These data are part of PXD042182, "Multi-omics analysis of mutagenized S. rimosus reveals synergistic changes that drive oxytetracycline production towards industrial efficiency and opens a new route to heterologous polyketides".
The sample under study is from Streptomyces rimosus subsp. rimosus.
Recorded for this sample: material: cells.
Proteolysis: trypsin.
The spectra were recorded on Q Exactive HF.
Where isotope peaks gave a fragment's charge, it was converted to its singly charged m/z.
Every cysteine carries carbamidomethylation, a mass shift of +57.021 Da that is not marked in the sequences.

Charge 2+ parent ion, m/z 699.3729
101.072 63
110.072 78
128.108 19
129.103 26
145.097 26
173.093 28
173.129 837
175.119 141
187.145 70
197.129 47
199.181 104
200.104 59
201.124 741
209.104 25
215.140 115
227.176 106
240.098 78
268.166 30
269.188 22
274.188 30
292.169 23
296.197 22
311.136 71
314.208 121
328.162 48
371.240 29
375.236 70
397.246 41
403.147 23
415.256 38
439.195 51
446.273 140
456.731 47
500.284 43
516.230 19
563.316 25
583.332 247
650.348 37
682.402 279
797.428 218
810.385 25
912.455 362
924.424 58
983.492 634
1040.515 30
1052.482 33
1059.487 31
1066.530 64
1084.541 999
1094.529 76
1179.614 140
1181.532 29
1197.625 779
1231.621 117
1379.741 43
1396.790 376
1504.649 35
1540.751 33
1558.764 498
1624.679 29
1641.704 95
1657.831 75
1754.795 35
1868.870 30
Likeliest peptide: TVLTADDVHATVR, near certain
PTMs: none | Theoretical neutral mass: 1396.7310 Da | Bonds covered: 11 of 12 | Protein match: 3-hydroxybutyryl-CoA dehydrogenase (mmgB1, A0ABY3YV66) | Observed mass: 1396.731 Da | Stretches of unproven order: T1-V2
Ions assigned: 110.072: immonium H | 145.097: int TA-CO | 173.093: int TA | 173.129: a2 | 175.119: y1 | 187.145: int LT-CO | 197.129: int LT-H2O | 201.124: b2 | 209.104: int HA | 215.140: int LT | 274.188: y2 | 296.197: b3-H2O | 314.208: b3 | 375.236: y3 | 397.246: b4-H2O | 403.147: int TADD | 415.256: b4 | 446.273: y4 | 456.731: y8++ | 583.332: y5 | 682.402: y6 | 797.428: y7 | 912.455: y8 | 983.492: y9 | 1066.530: y10-H2O | 1084.541: y10 | 1179.614: y11-H2O | 1197.625: y11